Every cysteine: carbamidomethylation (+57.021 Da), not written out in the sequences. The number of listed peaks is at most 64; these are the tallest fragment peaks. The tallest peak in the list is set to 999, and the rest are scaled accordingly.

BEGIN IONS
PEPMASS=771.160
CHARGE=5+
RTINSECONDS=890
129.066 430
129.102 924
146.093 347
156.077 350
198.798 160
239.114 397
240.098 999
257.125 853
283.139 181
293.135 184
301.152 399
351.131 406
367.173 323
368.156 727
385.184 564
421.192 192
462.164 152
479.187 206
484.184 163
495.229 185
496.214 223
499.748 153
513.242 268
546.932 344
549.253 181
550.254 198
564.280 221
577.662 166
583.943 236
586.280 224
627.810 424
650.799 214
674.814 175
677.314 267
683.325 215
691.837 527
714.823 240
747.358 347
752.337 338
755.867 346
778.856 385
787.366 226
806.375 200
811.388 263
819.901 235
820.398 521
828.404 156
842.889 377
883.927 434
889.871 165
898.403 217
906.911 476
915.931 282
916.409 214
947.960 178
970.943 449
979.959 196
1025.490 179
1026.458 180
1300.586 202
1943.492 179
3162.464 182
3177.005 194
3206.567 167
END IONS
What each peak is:
156.077: y1
257.125: internal QQ
283.139: b3-H2O
293.135: y2
301.152: b3
385.184: internal QQQ
421.192: y3
499.748: b9++
513.242: internal QQQQ
546.932: b14+++
549.253: y4
627.810: b11++
650.799: y10-NH3++
677.314: y5
683.325: b12-NH3++
691.837: b12++
714.823: y11-NH3++
747.358: b13-NH3++
755.867: b13++
778.856: y12-NH3++
787.366: y12++
811.388: b14-NH3++
819.901: b14++
842.889: y13-NH3++
883.927: b15++
906.911: y14-NH3++
916.409: y7-NH3
947.960: b16++
970.943: y15-NH3++
1300.586: y10-NH3
Assignment: DGKPESKQQQQQQQQQQQQQQQQQQQQQQHH
Estimated probability: 90%
Runners-up: none
PTMs: none
Chemical formula: C153H243N59O59
Theoretical neutral mass: 3850.7828 Da
Share of listed intensity explained: 49%
Bonds covered: 14 of 30
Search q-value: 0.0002
Taxon: Trichoplusia ni
Observed mass: 3850.764 Da
Residues the ladder does not order: D1-K3, P4-Q9

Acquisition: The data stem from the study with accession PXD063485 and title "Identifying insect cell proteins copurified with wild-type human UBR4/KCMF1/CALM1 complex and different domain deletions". The sample under study is from Trichoplusia ni. Recorded for this sample: strain: High Five cells; material: purified recombinant human UBR4/KCMF1/CALM1 complex with copurified insect proteins; extract: HisTrap affinity and size-exclusion purification. Digest: Asp-N. Peptides were fragmented with HCD and the spectra were recorded on Orbitrap Exploris 480.